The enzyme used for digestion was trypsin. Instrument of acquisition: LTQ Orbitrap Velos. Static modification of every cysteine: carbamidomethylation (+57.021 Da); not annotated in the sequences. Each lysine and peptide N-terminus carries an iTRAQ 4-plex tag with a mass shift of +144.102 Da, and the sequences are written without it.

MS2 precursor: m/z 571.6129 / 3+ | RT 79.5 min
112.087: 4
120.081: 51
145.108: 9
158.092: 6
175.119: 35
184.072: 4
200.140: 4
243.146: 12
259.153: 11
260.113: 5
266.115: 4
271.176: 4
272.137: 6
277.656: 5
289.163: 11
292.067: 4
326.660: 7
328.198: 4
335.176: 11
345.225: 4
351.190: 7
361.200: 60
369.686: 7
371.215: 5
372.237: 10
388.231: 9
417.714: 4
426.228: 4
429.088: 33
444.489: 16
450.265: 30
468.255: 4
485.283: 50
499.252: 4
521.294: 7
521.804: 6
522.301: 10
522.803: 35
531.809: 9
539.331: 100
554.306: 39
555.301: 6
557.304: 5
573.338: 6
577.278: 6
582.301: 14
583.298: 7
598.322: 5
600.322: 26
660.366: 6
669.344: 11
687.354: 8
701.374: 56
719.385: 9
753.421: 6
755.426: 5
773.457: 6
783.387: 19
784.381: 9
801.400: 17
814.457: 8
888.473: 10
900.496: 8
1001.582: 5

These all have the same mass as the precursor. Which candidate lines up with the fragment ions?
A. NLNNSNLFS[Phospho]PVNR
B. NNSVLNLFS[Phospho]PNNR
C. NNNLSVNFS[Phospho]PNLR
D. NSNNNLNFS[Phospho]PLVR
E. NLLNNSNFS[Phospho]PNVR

A = NLNNSNLFS[Phospho]PVNR. Totals of matched b and y ions: 10 for A, 3 for B, 5 for C, 3 for D and 6 for E.

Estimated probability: 99%
Peak assignments: 175.12 = y1, 289.16 = y2, 388.23 = y3, 485.28 = y4, 243.15 = y4^2+, 259.15 = b1, 372.24 = b2, 600.32 = b4, 687.35 = b5, 801.40 = b6, 158.09 = y1-NH3, 272.14 = y2-NH3, 554.31 = y5-H3PO4, 277.66 = y5-H3PO4^2+, 701.37 = y6-H3PO4, 351.19 = y6-H3PO4^2+, 814.46 = y7-H3PO4, 583.30 = b4-NH3, 669.34 = b5-H2O, 783.39 = b6-H2O, 112.09 = Imm-R-NH3, 120.08 = Imm-F, 145.11 = cleaved tag, 555.30 = y5-H3PO4 M+1, 784.38 = b6-H2O M+1